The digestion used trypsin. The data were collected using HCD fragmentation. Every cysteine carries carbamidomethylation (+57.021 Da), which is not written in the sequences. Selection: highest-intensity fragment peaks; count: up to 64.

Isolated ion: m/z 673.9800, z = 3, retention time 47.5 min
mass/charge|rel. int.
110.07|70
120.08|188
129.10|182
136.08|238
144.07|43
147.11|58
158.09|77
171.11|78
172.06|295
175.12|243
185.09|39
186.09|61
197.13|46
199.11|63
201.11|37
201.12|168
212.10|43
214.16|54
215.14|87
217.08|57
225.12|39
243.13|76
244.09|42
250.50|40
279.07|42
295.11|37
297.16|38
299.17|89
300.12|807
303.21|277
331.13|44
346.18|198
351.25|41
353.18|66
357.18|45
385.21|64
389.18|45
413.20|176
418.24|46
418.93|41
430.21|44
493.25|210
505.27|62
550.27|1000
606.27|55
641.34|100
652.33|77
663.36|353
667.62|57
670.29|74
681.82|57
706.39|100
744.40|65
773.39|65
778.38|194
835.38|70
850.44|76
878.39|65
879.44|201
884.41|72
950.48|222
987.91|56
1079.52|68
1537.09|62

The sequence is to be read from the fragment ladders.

Neutral mass 2018.918 Da (precursor m/z 673.9800, 3+).

Beginning at water plus a proton (19.018), read the y ions from the C-terminus:
y1 175.12: +156.10 = R
y3 346.18: +171.06 = a mass that would fit G + N
y4 493.25: +147.07 = F
y5 550.27: +57.02 = G
y6 663.36: +113.09 = L/I
y7 778.38: +115.02 = D
y8 879.44: +101.06 = T
y9 950.48: +71.04 = A
y10 1079.52: +129.04 = E
What is left from the last y ion to MH+: 940.41 = residues left unassigned

b fragments, read from the N-terminus, starting with one proton (1.007):
b(n) 172.06: +171.05 = a mass that would fit G + N
b(n) 300.12: +128.06 = Q
b(n) 413.20: +113.08 = L/I

Across the two ladders, b 413.20 to the complement of y 1079.52: 528.21 = residues left unassigned

These steps get as far as [gap 171.05]QL[gap 528.21]EATDLGF[gap 171.06]R, leaving the gaps open. I and L are not distinguished.

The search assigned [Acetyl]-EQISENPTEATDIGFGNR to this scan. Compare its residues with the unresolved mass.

- [Acetyl]-E: calculated 171.053, observed 171.05
- SENPT: calculated 528.218, observed 528.21
- GN: calculated 171.064, observed 171.06
The peptide's calculated mass is 2018.918 Da.

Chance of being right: 0.99
Ion assignments:
550.27  y5
300.12  b2
663.36  y6
172.06  b1
175.12  y1
950.48  y9
493.25  y4
879.44  y8
346.18  y3
778.38  y7
120.08  immonium F
413.20  b3
201.12  int(IS)
171.11  int(IG)
158.09  y1-NH3
1079.52  y10
385.21  a3
199.11  int(PT)
217.08  int(SE)
212.10  int(NP)
144.07  a1
244.09  int(EN)